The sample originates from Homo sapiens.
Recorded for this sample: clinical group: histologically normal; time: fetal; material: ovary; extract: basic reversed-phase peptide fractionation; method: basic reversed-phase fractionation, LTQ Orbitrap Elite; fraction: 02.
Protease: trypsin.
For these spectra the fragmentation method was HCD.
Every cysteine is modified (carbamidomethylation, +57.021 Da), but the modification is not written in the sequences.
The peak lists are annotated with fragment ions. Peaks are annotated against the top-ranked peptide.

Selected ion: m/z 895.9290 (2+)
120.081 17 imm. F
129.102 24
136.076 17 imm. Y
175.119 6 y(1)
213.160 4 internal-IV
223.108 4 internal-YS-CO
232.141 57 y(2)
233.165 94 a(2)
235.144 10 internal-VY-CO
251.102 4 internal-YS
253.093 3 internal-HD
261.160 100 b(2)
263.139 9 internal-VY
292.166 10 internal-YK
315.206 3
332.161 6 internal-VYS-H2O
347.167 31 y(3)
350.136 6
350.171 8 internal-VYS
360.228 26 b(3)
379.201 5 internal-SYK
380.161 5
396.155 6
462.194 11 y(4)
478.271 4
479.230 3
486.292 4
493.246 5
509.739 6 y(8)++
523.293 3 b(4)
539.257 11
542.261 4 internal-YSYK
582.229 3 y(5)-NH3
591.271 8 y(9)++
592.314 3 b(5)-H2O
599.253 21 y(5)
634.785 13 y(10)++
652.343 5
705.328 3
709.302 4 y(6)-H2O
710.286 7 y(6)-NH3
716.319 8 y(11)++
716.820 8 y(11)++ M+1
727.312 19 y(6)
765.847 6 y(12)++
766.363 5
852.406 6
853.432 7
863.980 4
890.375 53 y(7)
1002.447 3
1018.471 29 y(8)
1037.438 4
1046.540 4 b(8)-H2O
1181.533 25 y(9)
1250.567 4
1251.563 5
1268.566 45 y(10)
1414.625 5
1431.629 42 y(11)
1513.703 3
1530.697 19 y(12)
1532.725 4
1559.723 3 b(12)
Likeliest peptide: FIVYSYKYQHDDGR
Match probability: 99%
Runners-up: none in contention
PTMs: none; Formula: C83H115N21O24; Monoisotopic mass: 1789.8424 Da; Matched intensity: 86%; Bond coverage: 12 of 13; Source protein: Glia maturation factor beta (GMFB, P60983)